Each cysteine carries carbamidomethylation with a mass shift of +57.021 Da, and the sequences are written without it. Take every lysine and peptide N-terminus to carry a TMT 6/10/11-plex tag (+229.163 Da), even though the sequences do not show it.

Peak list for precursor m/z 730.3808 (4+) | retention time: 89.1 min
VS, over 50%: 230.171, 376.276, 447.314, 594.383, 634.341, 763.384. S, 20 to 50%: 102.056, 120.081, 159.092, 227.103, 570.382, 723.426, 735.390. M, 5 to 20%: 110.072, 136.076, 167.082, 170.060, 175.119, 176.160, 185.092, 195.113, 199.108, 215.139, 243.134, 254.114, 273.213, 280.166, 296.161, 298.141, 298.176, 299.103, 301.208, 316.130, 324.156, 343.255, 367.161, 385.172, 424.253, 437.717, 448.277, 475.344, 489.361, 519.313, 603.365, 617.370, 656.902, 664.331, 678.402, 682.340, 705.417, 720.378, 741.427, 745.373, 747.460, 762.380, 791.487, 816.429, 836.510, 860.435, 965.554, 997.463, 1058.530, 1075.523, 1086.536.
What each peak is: y1 = 376.276; y2 = 447.314; y3 = 594.383; y4 = 723.426; y5 = 836.510; y6 = 965.554; b1 = 301.208; b2 = 448.277; b3 = 519.313; b4 = 634.341; b5 = 763.384; b6 = 860.435; b8 = 1086.536; y4-H2O = 705.417; b5-H2O = 745.373; a1 = 273.213; a5 = 735.390; internal SP-H2O = 167.082; internal SP = 185.092; internal PP = 195.113; internal EP-CO = 199.108; internal EI-CO = 215.139; internal EP = 227.103; internal EI = 243.134; internal PSL-H2O = 280.166; internal PEA = 298.141; internal PSL = 298.176; internal WE = 316.130; internal EPP = 324.156; internal PEAS = 385.172; imm(E) = 102.056; imm(F) = 120.081; imm(W) = 159.092; tag ion = 230.171
Putative peptide: AFADEPPEPEASPSLWEIEFAK
Estimated confidence: very strong
Modified residues: only the fixed ones
Elemental formula: C130[13C]8H202N26[15N]2O41
Theoretical neutral mass: 2917.4791 Da
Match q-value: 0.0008
Species: Mus musculus
Precursor neutral mass: 2917.494 Da
Order taken from the database: P7-E8, P9-W16

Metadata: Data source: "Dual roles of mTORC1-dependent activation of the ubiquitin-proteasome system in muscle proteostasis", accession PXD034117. The biological source of the sample is Mus musculus. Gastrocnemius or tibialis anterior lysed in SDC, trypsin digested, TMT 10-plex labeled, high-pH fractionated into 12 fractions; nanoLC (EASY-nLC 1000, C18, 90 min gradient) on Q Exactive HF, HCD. Conditions of this sample: material: skeletal muscle. The digestion used trypsin. The peptides were measured on Q Exactive HF.